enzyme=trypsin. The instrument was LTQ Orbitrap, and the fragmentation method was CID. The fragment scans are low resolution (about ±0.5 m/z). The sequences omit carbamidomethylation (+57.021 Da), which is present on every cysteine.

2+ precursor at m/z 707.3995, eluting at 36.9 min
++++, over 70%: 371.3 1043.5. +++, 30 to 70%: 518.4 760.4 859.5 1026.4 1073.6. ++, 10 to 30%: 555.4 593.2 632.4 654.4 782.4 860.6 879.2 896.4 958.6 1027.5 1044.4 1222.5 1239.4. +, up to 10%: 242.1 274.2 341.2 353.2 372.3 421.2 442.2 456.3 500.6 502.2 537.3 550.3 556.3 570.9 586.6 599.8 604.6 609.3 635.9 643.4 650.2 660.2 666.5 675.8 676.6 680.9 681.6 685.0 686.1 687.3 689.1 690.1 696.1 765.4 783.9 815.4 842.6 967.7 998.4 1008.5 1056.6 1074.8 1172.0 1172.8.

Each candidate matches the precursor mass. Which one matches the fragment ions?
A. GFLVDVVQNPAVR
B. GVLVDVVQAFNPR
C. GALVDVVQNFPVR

C - GALVDVVQNFPVR.

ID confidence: 0.99
Peak identities:
mz,ion
242.1,b3
274.2,y2
341.2,b4
353.2,y3-H2O
371.3,y3
372.3,y3 iso1
456.3,b5
518.4,y4
555.4,b6
556.3,b6 iso1
632.4,y5
643.4,y11 2+
654.4,b7
760.4,y6
765.4,b8-NH3
782.4,b8
859.5,y7
860.6,y7 iso1
896.4,b9
958.6,y8
1026.4,b10-NH3
1027.5,b10-NH3 iso1
1043.5,b10
1044.4,b10 iso1
1056.6,y9-NH3
1073.6,y9